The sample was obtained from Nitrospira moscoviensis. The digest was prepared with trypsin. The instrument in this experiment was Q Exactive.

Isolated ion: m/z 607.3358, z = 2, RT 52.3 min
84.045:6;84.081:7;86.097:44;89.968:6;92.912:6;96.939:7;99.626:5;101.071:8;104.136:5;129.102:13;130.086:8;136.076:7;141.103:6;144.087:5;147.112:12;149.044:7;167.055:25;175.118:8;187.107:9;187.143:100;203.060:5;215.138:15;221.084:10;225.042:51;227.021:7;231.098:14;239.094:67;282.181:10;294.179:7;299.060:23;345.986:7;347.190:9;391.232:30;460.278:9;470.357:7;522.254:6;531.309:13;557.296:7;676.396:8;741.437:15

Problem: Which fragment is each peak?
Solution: y1 at 147.11; y3 at 347.19; y4 at 460.28; y5 at 531.31; y7 at 741.44; b2 at 215.14; y1-H2O at 129.10; y1-NH3 at 130.09; a2 at 187.14; int(PLA) at 282.18; imm. E-H2O at 84.05; imm. K-NH3 at 84.08; imm. L/I at 86.10

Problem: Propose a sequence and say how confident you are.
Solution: TIEEPLALAEK [0.99]

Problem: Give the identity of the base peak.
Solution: At m/z 187.143: a2, corresponding to the first 2 residues (TI), charge 1+, minus CO.

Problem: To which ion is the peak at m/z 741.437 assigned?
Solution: The peak at m/z 741.437 belongs to y7, i.e. the last 7 residues (PLALAEK), charge 1+.